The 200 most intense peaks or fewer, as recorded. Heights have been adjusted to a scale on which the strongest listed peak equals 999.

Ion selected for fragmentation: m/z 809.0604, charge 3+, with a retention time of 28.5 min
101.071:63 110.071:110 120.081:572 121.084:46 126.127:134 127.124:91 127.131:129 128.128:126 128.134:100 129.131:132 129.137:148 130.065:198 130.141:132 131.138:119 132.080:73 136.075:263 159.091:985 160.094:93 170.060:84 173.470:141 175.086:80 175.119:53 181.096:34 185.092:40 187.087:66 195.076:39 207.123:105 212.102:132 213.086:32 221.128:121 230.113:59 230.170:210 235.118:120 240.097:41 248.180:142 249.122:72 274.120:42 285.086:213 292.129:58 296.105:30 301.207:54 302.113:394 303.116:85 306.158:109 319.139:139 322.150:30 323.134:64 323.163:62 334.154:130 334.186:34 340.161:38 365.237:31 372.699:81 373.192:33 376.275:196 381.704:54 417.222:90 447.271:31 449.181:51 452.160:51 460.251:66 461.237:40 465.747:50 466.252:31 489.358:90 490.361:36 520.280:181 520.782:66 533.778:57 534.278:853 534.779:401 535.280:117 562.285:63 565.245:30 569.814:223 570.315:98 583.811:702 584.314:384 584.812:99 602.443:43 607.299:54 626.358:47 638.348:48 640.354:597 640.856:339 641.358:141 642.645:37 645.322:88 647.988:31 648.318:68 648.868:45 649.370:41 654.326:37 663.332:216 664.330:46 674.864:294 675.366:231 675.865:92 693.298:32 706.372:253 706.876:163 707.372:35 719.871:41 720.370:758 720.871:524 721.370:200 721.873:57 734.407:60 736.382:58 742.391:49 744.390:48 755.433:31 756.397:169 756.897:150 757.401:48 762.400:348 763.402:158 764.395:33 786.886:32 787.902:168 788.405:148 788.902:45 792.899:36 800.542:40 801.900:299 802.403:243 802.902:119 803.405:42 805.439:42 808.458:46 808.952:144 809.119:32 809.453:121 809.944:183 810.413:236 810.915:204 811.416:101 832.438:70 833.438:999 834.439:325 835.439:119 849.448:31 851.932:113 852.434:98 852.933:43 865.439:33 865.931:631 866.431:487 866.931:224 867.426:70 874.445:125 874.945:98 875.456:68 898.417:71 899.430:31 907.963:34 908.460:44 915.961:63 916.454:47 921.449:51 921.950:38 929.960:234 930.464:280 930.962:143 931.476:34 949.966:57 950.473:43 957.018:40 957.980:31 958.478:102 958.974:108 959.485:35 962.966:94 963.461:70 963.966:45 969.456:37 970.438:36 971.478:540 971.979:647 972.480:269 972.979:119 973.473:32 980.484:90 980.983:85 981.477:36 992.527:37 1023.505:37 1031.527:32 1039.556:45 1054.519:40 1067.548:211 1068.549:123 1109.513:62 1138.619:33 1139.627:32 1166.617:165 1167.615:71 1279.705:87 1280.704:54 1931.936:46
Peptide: [+229.1629]-AC[+57.0215]TTVAPHVLC[+57.0215]YQQTFWN - 0.99
Modified residues: a TMT 6/10/11-plex tag on the N-terminus, carbamidomethylation on C2 and carbamidomethylation on C11
Formula: C106[13C]4H162N27[15N]O30S2
Theoretical neutral mass: 2424.1558 Da
Precursor error: +1.5 ppm
Matched intensity: 69%
Bonds covered: 15 of 17
Precursor neutral mass: 2424.159 Da
Specificity: one end was not made by the enzyme
Stretches of unproven order: P7-H8, W17-N18
Peak labels: 833.438: b6 | 159.091: immonium W | 534.278: b8++ | 720.370: b11++ | 583.811: b9++ | 971.979: b15-H2O++ isotope | 865.931: b13++ | 640.354: b10++ | 120.081: immonium F | 971.478: b15-H2O++ | 720.871: b11++ isotope | 866.431: b13++ isotope | 534.779: b8++ isotope | 302.113: y2-NH3 | 584.314: b9++ isotope | 762.400: b5 | 640.856: b10++ isotope | 834.439: b6 isotope | 801.900: b12++ | 930.464: b14++ isotope | 972.480: b15-H2O++ 2nd isotope | 136.075: immonium Y | 802.403: b12++ isotope | 929.960: b14++ | 866.931: b13++ 2nd isotope | 663.332: b4 | 1067.548: b8 | 230.170: whole tag | 721.370: b11++ 2nd isotope | 1166.617: b9 | 763.402: b5 isotope | 129.137: reporter | 930.962: b14++ 2nd isotope | 641.358: b10++ 2nd isotope | 319.139: y2 | 126.127: reporter | 129.131: reporter | 130.141: reporter | 212.102: internal QT-H2O | 334.154: internal FW | 127.131: reporter | 128.128: reporter | 1068.549: b8 isotope | 221.128: internal TF-CO | 235.118: internal PH | 802.902: b12++ 2nd isotope | 835.439: b6 2nd isotope | 131.138: reporter | 972.979: b15-H2O++ 3rd isotope | 535.280: b8++ 2nd isotope | 110.071: immonium H | 306.158: internal FW-CO | 207.123: internal PH-CO | 128.134: reporter | 584.812: b9++ 2nd isotope | 160.094: immonium W isotope | 127.124: reporter | 980.484: b15++ | 645.322: b4-H2O | 1279.705: b10 | 303.116: y2-NH3 isotope | 980.983: b15++ isotope | 249.122: internal TF | 1167.615: b9 isotope | 867.426: b13++ 3rd isotope | 562.285: b3 | 101.071: immonium Q | 734.407: a5 | 230.113: internal QT | 292.129: internal YQ | 721.873: b11++ 3rd isotope | 1280.704: b10 isotope | 607.299: internal PHVLC[+57.0215] | 301.207: b1 | 921.449: b14-NH3++ | 452.160: internal C[+57.0215]YQ | 449.181: y3-NH3 | 744.390: b5-H2O | 664.330: b4 isotope | 121.084: immonium F isotope | 1039.556: a8 | 805.439: a6 | 803.405: b12++ 3rd isotope | 274.120: internal LC[+57.0215] | 461.237: b2 | 921.950: b14-NH3++ isotope | 981.477: b15++ 2nd isotope | 792.899: b12-H2O++ | 334.186: internal PHV | 1138.619: a9 | 373.192: internal VLC[+57.0215] | 1139.627: a9 isotope | 447.271: internal PHVL | 565.245: internal LC[+57.0215]YQ

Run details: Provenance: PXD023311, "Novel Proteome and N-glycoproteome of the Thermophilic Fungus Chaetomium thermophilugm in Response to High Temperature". The sample is from Thermochaetoides thermophila. Recorded for this sample: strain: CGMCC 3.17990; material: mycelium; medium: CCM medium; time: 3 days growth; temperature: 30, 50 and 55 °C mixed in one TMT set; fraction: 2. The proteins were cleaved with trypsin. Measured on Q Exactive Plus (HCD).